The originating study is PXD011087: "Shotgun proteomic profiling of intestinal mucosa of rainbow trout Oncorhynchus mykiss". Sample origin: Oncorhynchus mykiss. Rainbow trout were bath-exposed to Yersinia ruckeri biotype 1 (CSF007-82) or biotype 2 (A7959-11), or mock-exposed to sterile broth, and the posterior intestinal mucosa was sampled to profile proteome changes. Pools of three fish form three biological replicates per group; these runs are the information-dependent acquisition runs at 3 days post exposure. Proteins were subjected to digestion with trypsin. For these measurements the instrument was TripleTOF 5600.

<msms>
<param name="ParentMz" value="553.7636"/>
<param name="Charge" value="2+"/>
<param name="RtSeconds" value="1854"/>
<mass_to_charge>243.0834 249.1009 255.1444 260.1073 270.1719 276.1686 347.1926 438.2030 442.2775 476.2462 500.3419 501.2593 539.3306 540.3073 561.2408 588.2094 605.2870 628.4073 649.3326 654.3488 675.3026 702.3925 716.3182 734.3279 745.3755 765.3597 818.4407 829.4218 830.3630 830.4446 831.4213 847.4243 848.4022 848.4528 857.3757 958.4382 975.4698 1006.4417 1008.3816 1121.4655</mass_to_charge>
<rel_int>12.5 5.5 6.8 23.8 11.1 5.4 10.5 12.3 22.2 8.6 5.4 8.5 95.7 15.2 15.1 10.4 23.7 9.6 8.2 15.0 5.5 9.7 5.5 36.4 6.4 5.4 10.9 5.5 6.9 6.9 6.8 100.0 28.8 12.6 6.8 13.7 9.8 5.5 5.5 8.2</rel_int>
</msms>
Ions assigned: {"243.0834": "b2-17", "260.1073": "b2", "276.1686": "y2", "476.2462": "y4", "605.2870": "y5", "716.3182": "y6-18", "734.3279": "y6", "847.4243": "y7", "958.4382": "y8-17", "975.4698": "y8"}
Peptide call: MQLEEEATR (0.99)
PTMs: none; Chemical formula: C44H75N13O18S; Theoretical neutral mass: 1105.5074 Da; Bond coverage: 6 of 8; Observed mass: 1105.513 Da; Stretches of unproven order: E6-A7, T8-R9